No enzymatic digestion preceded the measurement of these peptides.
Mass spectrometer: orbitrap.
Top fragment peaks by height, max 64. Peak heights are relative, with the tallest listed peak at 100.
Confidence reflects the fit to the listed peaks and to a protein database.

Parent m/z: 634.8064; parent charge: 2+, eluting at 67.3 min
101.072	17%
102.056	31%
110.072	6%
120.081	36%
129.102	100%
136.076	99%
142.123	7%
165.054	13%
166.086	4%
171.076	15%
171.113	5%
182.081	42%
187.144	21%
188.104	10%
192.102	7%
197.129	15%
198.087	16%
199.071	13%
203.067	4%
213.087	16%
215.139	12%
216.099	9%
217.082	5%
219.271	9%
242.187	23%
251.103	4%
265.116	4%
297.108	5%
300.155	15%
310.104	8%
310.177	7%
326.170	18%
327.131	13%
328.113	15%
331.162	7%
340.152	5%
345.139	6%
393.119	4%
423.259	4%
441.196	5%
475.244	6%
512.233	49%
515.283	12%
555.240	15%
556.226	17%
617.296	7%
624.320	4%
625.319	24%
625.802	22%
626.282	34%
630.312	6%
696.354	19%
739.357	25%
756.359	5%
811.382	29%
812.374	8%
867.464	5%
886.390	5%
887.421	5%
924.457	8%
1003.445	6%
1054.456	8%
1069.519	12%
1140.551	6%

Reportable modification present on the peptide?
Negative.

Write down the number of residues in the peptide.
11 residues in total.

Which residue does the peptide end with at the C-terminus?
That is tyrosine (Y).

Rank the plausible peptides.
- QSELDALKSDY (0.99)

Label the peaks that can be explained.
- 136.076: imm Y
- 512.233: y4
- 182.081: y1
- 626.282: precursor-NH3(2+)
- 102.056: imm E
- 811.382: y7
- 739.357: b7-H2O
- 625.319: y5
- 242.187: internal LK
- 625.802: precursor-H2O(2+)
- 696.354: y6
- 101.072: a1
- 556.226: b5-NH3
- 198.087: b2-H2O
- 300.155: internal LDA
- 555.240: b5-H2O
- 328.113: b3-NH3
- 327.131: b3-H2O
- 199.071: b2-NH3
- 1069.519: b10-H2O
- 188.104: a2
- 216.099: b2
- 924.457: y8
- 331.162: internal KSD
- 345.139: b3
- 1140.551: y10
- 441.196: b4-NH3
- 217.082: internal SE
- 297.108: y2
- 867.464: b8-H2O
- 203.067: internal SD